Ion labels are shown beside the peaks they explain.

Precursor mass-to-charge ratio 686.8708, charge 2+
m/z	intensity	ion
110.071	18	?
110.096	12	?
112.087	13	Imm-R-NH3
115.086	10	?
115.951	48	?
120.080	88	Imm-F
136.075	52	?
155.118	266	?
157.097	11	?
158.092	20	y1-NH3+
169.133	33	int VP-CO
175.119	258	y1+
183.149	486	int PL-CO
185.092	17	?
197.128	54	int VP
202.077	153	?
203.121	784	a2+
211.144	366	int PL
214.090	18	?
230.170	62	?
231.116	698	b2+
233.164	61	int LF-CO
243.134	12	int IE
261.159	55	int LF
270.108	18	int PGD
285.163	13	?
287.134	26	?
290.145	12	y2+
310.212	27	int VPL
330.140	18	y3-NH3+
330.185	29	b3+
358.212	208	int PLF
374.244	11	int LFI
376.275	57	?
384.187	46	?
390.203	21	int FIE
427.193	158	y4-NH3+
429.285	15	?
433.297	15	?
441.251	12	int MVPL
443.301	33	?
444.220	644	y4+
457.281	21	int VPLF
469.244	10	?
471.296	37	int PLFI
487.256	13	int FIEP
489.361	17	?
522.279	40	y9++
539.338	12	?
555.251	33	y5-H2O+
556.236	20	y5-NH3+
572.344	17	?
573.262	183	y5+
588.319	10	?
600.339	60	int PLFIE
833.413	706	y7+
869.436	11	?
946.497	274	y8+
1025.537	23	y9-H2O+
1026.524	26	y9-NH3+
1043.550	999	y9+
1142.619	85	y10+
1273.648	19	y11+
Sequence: VMVPLFIEPGDR (prob. 0.99)
Modified residues: none; Molecular formula: C63H101N15O17S; Calculated mass: 1371.7221 Da; Error: +3.6 ppm; Explained intensity: 87%; Bond coverage: 9 of 11; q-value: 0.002; Neutral mass: 1371.727 Da; Order not shown by the fragments: F6-I7, P9-G10

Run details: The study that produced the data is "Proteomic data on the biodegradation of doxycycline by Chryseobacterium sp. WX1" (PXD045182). The sample material stems from Chryseobacterium sp. P567. The sample: strain: WX1; material: cells; time: 24 h; medium: doxycycline degradation medium. Digest: trypsin. Instrument: Orbitrap Exploris 480; fragmentation: HCD.